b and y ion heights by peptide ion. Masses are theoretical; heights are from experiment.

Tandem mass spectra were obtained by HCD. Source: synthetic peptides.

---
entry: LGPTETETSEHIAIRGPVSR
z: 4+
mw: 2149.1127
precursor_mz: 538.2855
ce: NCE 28
mz: [171.1128, 175.1190, 268.1656, 369.2245, 392.7430, 428.2616, 474.9319, 484.8036, 517.9461, 551.6287, 553.3331, 594.6429, 617.8544, 628.3254, 660.6763, 679.6835, 711.8942, 776.4155, 826.9394, 891.4607, 941.9845]
relInt: [39, 4, 3, 15, 6, 16, 23, 22, 12, 60, 26, 34, 11, 57, 70, 100, 46, 38, 76, 28, 29]
ann: ["b2", "y1", "b3", "y10^3", "y7^2", "y8^2", "y13^3", "y9^2", "y14^3", "y15^3", "y10^2", "y16^3", "y11^2", "y17^3", "y18^3", "y19^3", "y13^2", "y14^2", "y15^2", "y16^2", "y17^2"]

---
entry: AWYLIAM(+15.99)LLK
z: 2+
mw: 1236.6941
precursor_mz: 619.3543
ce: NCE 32
mz: [147.1128, 258.1237, 260.1969, 373.2809, 421.1870, 520.3163, 534.2711, 591.3535, 647.3552, 704.4375, 718.3923, 817.5215, 865.4277, 978.5117, 980.5849]
relInt: [11, 100, 5, 5, 30, 8, 5, 30, 1, 44, 1, 41, 2, 1, 62]
ann: ["y1", "b2", "y2", "y3", "b3", "y4", "b4", "y5", "b5", "y6", "b6", "y7", "b7", "b8", "y8"]

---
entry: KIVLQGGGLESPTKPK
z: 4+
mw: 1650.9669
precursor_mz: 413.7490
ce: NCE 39
mz: [147.1128, 242.1863, 244.1656, 285.6841, 291.7023, 329.2001, 341.2547, 372.2605, 393.7214, 454.3388, 473.3082, 478.7742, 570.3610, 657.3930, 753.4617, 786.4356, 899.5197, 956.5411]
relInt: [26, 14, 100, 25, 3, 5, 85, 24, 3, 58, 17, 1, 57, 49, 3, 26, 3, 1]
ann: ["y1", "b2", "y2", "y5^2", "b5^2", "y6^2", "b3", "y3", "y7^2", "b4", "y4", "y9^2", "y5", "y6", "b8", "y7", "y8", "y9"]

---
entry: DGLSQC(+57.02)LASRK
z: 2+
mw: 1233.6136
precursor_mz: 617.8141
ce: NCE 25
mz: [147.1128, 173.0557, 286.1397, 303.2139, 367.7025, 373.1718, 390.2459, 431.7318, 461.2831, 475.2478, 501.2303, 531.7899, 544.7613, 560.3006, 574.3671, 661.2610, 734.3978, 774.3451, 845.3822, 862.4564, 949.4884, 1088.5153]
relInt: [6, 2, 15, 4, 1, 8, 10, 6, 14, 46, 3, 13, 3, 100, 10, 2, 16, 1, 1, 9, 15, 2]
ann: ["y1", "b2", "b3", "y2", "y6^2", "b4", "y3", "y7^2", "y4", "y8^2", "b5", "y9^2", "b10^2", "y10^2", "y5", "b6", "y6", "b7", "b8", "y7", "y8", "b10"]

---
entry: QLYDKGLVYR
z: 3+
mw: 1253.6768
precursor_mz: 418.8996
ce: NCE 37
mz: [175.1190, 338.1823, 368.2292, 425.7427, 437.2507, 507.2744, 550.3348, 607.3562, 735.4512, 850.4781, 1013.5414]
relInt: [53, 54, 10, 6, 67, 4, 24, 100, 25, 18, 3]
ann: ["y1", "y2", "y6^2", "y7^2", "y3", "y8^2", "y4", "y5", "y6", "y7", "y8"]

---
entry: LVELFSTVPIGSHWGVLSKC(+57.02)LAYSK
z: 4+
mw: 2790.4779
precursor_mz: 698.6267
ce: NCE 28
mz: [147.1128, 213.1598, 234.1448, 342.2024, 397.2082, 435.2311, 455.2864, 468.2453, 471.2516, 535.2892, 564.9557, 581.3293, 584.8234, 602.3548, 602.6504, 613.3341, 635.0013, 668.0242, 689.3868, 706.3738, 730.7174, 741.3600, 774.9032, 775.4206, 779.7402, 790.4345, 812.4301, 817.4349, 818.4193, 846.9299, 853.4540, 860.4491, 869.4550, 882.4647, 893.4719, 903.4720, 951.9984, 956.4870, 1001.5326, 1052.0564, 1069.5710, 1095.5724, 1162.6272, 1169.1067, 1225.6487, 1225.6609, 1411.7402]
relInt: [2, 32, 2, 27, 3, 3, 7, 2, 1, 1, 1, 1, 1, 3, 1, 2, 45, 5, 1, 1, 2, 2, 2, 2, 3, 1, 1, 1, 2, 12, 1, 1, 1, 1, 1, 5, 100, 2, 7, 5, 3, 10, 1, 4, 2, 2, 1]
ann: ["y1", "b2", "y2", "b3", "y3", "y7^2", "b4", "y4", "y12^3", "y9^2", "y15^3", "y5", "y10^2", "b5", "y16^3", "y11^2", "y17^3", "y18^3", "b6", "y12^2", "y20^3", "y6", "y13^2", "b21^3", "y21^3", "b7", "b15^2", "y22^3", "y14^2", "y15^2", "b23^3", "y23^3", "y7", "b24^3", "y24^3", "y16^2", "y17^2", "y8", "y18^2", "y19^2", "y9", "y20^2", "b21^2", "y21^2", "y22^2", "y11", "y12"]

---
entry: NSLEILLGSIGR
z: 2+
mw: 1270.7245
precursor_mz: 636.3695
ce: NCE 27
mz: [175.1190, 202.0822, 232.1404, 315.1663, 345.2245, 414.7687, 432.2565, 444.2089, 479.2900, 489.2780, 535.8320, 557.2930, 602.3621, 670.3770, 715.4461, 783.4611, 828.5302, 840.4825, 927.5146, 957.5728, 1070.6569, 1157.6888]
relInt: [3, 22, 7, 31, 5, 1, 17, 41, 1, 100, 1, 22, 66, 19, 77, 6, 54, 1, 1, 60, 20, 1]
ann: ["y1", "b2", "y2", "b3", "y3", "y8^2", "y4", "b4", "y9^2", "y5", "y10^2", "b5", "y6", "b6", "y7", "b7", "y8", "b8", "b9", "y9", "y10", "y11"]

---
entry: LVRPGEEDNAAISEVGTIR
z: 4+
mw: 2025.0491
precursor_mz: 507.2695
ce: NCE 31
mz: [175.1190, 213.1598, 288.2030, 369.2609, 389.2507, 446.2722, 448.7273, 505.7487, 541.2673, 545.3406, 576.7858, 623.3253, 633.3279, 652.3777, 674.3832, 761.4152, 781.4203, 874.4993, 896.4472, 1010.4902, 1081.5272, 1152.5643]
relInt: [31, 6, 6, 18, 4, 56, 7, 55, 100, 43, 54, 3, 17, 9, 18, 36, 6, 8, 13, 11, 11, 35]
ann: ["y1", "b2", "y2", "b3", "y3", "y4", "b8^2", "b9^2", "b10^2", "y5", "b11^2", "y12^2", "b12^2", "b6", "y6", "y7", "b7", "y8", "b8", "b9", "b10", "b11"]

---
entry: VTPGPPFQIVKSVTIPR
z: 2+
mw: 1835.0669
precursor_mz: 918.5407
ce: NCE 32
mz: [175.1190, 201.1234, 272.1717, 385.2558, 486.3035, 570.8586, 585.3719, 644.3928, 672.4039, 692.9192, 741.4456, 769.9563, 800.4988, 818.4827, 869.0065, 899.5673, 1012.6514, 1140.7100, 1287.7783, 1384.8311, 1481.8839, 1538.9053, 1635.9581]
relInt: [6, 5, 13, 3, 5, 1, 3, 2, 12, 8, 99, 19, 13, 100, 8, 18, 13, 8, 5, 18, 5, 4, 4]
ann: ["y1", "b2", "y2", "y3", "y4", "y10^2", "y5", "y11^2", "y6", "y12^2", "y13^2", "y14^2", "y7", "y15^2", "y16^2", "y8", "y9", "y10", "y11", "y12", "y13", "y14", "y15"]

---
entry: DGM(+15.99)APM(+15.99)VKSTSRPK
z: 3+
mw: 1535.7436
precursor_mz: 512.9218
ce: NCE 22
mz: [173.0557, 244.1656, 320.0911, 338.1928, 391.1282, 402.2403, 431.6935, 451.7745, 487.2987, 525.2922, 573.8186, 588.3464, 609.3372, 635.2164, 647.2999, 675.3784, 682.8549, 711.3656, 734.2848]
relInt: [5, 1, 23, 1, 8, 5, 1, 1, 3, 2, 69, 1, 100, 1, 1, 3, 17, 1, 2]
ann: ["b2", "y2", "b3", "y6^2", "b4", "y7^2", "b8^2", "y8^2", "y4", "y9^2", "y10^2", "y5", "y11^2", "b6", "b12^2", "y6", "y12^2", "y13^2", "b7"]

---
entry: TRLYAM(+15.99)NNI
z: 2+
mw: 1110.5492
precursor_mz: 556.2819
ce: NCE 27
mz: [132.1019, 246.1448, 258.1561, 360.1878, 371.2401, 376.6916, 433.7131, 490.7346, 534.3035, 578.2603, 605.3406, 752.3760, 866.4189, 980.4619]
relInt: [13, 17, 23, 10, 20, 26, 22, 41, 86, 5, 91, 100, 58, 47]
ann: ["y1", "y2", "b2", "y3", "b3", "b6^2", "b7^2", "b8^2", "b4", "y5", "b5", "b6", "b7", "b8"]

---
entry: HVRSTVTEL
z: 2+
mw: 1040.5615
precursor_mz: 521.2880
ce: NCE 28
mz: [132.1019, 237.1346, 261.1445, 291.1613, 340.6956, 362.1922, 391.2194, 393.2357, 455.7407, 461.2606, 480.2677, 581.3154, 680.3839, 781.4315, 805.4414, 904.5098, 910.4741]
relInt: [14, 10, 5, 2, 12, 8, 37, 2, 100, 1, 1, 4, 36, 30, 18, 13, 32]
ann: ["y1", "b2", "y2", "b5^2", "b6^2", "y3", "b7^2", "b3", "b8^2", "y4", "b4", "b5", "b6", "b7", "y7", "y8", "b8"]

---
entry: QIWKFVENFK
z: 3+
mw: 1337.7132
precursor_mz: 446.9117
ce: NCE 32
mz: [147.1128, 242.1499, 294.1812, 318.6712, 352.2000, 392.2054, 408.2242, 456.2529, 523.2769, 537.2667, 549.2925, 556.3242, 596.8111, 605.8346, 636.3351, 703.3926, 783.4036, 911.4985, 1097.5779]
relInt: [46, 6, 58, 4, 1, 7, 54, 27, 1, 100, 17, 1, 4, 1, 75, 1, 86, 18, 2]
ann: ["y1", "b2", "y2", "y5^2", "b5^2", "y6^2", "y3", "y7^2", "b8^2", "y4", "y8^2", "b4", "b9^2", "y9^2", "y5", "b5", "y6", "y7", "y8"]

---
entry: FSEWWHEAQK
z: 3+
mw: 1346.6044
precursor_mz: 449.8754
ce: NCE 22
mz: [147.1128, 235.1077, 275.1714, 306.6586, 346.2085, 364.1503, 399.6983, 437.1876, 475.2511, 492.7379, 501.7089, 537.2274, 550.2296, 557.2593, 600.7753, 612.3100, 798.3893, 984.4686, 1073.4475]
relInt: [3, 10, 1, 2, 2, 1, 4, 1, 4, 14, 1, 1, 1, 36, 100, 6, 5, 1, 1]
ann: ["y1", "b2", "y2", "y5^2", "y3", "b3", "y6^2", "b6^2", "y4", "y7^2", "b7^2", "b8^2", "b4", "y8^2", "y9^2", "y5", "y6", "y7", "b8"]